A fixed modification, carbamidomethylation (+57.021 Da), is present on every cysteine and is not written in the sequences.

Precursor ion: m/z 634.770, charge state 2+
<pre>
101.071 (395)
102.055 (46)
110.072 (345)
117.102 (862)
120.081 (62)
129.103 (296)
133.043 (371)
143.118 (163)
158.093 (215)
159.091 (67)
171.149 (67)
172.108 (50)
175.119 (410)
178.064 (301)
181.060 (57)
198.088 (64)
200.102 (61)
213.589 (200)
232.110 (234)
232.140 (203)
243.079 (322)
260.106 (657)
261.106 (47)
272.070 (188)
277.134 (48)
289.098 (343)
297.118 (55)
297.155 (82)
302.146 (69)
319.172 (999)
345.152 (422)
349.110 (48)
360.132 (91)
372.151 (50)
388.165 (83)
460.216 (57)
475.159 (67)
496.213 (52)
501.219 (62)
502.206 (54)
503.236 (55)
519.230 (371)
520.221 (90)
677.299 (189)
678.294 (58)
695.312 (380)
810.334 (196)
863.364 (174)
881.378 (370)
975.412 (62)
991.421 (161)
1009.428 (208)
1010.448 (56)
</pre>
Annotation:
  101.071 imm(Q)
  133.043 imm(C(cam))
  158.093 y1-NH3+
  159.091 imm(W)
  172.108 int(QA-CO)
  175.119 y1+
  200.102 int(QA)
  232.110 a2+
  232.140 y2+
  260.106 b2+
  289.098 int(CQ)
  302.146 y3-NH3+
  319.172 y3+
  360.132 int(CQA)
  372.151 int(QADG)
  388.165 b3+
  475.159 int(CQAD)
  496.213 y9-H2O++
  519.230 y4-H2O+
  520.221 y4-NH3+
  677.299 y6-H2O+
  695.312 y6+
  810.334 y7+
  863.364 y8-H2O+
  881.378 y8+
  991.421 y9-H2O+
  1009.428 y9+
Possible peptides: {"VCQADGTW(diox)SGR": "85%", "something unlisted": "15%"}
Mods: dioxidation on W8
Calculated mass: 1267.5251 Da
Intensity explained: 62%
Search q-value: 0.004
Precursor neutral mass: 1267.525 Da

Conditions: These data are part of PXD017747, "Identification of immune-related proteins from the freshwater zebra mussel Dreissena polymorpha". The sample originates from Dreissena polymorpha. Digestion was done with trypsin. These spectra were measured on Q Exactive HF.